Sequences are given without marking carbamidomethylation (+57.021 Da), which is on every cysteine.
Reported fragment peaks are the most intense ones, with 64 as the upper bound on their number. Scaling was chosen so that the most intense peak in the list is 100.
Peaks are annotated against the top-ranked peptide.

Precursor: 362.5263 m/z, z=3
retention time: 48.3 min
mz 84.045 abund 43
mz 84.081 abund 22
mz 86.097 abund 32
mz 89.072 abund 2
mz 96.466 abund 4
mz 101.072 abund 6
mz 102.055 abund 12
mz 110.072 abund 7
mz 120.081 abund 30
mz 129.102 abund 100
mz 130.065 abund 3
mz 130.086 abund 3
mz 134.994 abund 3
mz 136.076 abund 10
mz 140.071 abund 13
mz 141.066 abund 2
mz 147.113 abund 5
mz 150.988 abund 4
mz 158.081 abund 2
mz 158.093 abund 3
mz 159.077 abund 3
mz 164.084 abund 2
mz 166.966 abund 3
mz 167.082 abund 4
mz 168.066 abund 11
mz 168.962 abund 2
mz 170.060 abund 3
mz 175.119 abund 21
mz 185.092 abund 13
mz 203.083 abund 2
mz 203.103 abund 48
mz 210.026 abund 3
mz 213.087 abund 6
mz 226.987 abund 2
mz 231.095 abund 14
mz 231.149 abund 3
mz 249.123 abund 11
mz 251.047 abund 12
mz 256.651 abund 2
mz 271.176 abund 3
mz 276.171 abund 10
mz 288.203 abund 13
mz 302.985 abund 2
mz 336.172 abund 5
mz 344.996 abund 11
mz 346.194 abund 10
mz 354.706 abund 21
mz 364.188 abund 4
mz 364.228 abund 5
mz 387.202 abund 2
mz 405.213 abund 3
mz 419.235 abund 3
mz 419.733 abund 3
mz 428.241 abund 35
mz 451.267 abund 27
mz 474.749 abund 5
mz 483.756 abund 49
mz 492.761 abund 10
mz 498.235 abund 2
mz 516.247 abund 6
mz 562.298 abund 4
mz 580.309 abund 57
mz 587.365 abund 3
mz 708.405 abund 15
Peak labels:
mz,ion
175.119,y1
288.203,y2
451.267,y3
580.309,y4
708.405,y5
354.706,y5++
428.241,y6++
492.761,y7++
231.095,b2
158.093,y1-NH3
271.176,y2-NH3
562.298,y4-H2O
346.194,y5-NH3++
419.235,y6-H2O++
483.756,y7-H2O++
213.087,b2-H2O
203.103,a2
276.171,internal-FK
387.202,internal-EFK-H2O
405.213,internal-EFK
84.045,imm. E-H2O
84.081,imm. K-NH3
86.097,imm. L/I
102.055,imm. E
120.081,imm. F
136.076,imm. Y
419.733,y6-H2O++ isotope
Possible identities:
1. TEFKEYLR (prob. 0.99)
Modifications: none
Formula: C50H76N12O15
Share of listed intensity explained: 65%
Backbone bonds with an ion: 7 of 7
Precursor neutral mass: 1084.557 Da

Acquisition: Species in the dataset: Caenorhabditis briggsae and Pristionchus pacificus. Experimental condition: material: whole animals (gravid adults); genotype: wild type; treatment: IgG control (rabbit IgG); time: adult; extract: immunoprecipitation. Digested with trypsin. MS instrument: Q Exactive Plus | fragmentation: HCD.